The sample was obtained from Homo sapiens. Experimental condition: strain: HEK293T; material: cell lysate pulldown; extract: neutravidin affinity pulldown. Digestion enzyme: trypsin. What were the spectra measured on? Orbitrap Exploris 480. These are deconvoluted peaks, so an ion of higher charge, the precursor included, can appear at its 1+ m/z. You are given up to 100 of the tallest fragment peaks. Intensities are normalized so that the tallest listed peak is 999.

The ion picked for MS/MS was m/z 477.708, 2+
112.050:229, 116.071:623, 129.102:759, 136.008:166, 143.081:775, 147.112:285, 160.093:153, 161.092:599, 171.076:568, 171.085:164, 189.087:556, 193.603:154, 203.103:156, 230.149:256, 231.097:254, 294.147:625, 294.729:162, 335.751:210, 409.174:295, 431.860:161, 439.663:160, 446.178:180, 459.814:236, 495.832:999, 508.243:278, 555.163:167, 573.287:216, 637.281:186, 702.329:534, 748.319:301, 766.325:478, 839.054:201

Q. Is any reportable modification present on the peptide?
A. Yes, it bears oxidation on M7.

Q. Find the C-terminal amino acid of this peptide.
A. K = lysine.

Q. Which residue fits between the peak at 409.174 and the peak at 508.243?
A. Taking the difference yields 99.069, in agreement with valine (V), residue mass 99.068.

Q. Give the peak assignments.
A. 147.112 -> y1, 294.147 -> y2, 409.174 -> y3, 508.243 -> y4, 637.281 -> y5, 766.325 -> y6, 189.087 -> b2, 129.102 -> y1-H2O, 230.149 -> y2-CH4SO, 573.287 -> y5-CH4SO, 702.329 -> y6-CH4SO, 748.319 -> y6-H2O, 171.076 -> b2-H2O, 161.092 -> a2

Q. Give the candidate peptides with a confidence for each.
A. {"STEEVDM[Oxidation]K": "99%"}

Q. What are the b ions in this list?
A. b2.

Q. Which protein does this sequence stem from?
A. Ubiquitin carboxyl-terminal hydrolase 16 (USP16, Q9Y5T5), residues 531 to 538.

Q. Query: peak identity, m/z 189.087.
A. m/z 189.087 is assigned as b2, that is, the first 2 residues (ST), charge 1+.